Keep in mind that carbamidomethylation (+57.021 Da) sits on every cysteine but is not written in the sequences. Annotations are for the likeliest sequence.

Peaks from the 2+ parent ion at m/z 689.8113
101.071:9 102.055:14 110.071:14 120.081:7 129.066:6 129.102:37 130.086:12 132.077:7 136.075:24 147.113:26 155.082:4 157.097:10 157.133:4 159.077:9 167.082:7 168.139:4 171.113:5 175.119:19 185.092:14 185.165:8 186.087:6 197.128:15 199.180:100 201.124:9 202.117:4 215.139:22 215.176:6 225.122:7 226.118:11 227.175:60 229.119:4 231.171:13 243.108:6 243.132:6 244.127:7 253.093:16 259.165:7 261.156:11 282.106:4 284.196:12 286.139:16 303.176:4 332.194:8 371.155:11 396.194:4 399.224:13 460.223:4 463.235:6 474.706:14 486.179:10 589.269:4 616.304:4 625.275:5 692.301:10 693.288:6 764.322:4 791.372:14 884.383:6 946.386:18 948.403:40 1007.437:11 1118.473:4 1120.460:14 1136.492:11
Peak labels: y1 +R (175.12), y2 +Q (303.18), y5 +EME (692.30), y6 +V (791.37), y6 2+ (396.19), y8 +SE (1007.44), y9 +E (1136.49), b2 +EL (243.13), y9-H2O (1118.47), b2-H2O (225.12), a1 (102.06), a2 (215.14), Q immonium (101.07)
Call: ELESEVEMEQR, 99%
PTMs: none; Formula: C55H91N15O24S; Calculated monoisotopic mass: 1377.6082 Da; Precursor error: -0.1 ppm; Share of listed intensity explained: 17%; Cleavages seen: 6 of 10; Stretches of unproven order: E1-L2, S4-E5, E7-E9

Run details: The sample analysed here came from Danio rerio. Experimental condition: material: larval heads. enzyme=trypsin. The peptides were measured on Q Exactive. The peak lists were processed by MaxQuant, which moves fragments of known charge to their 1+ m/z.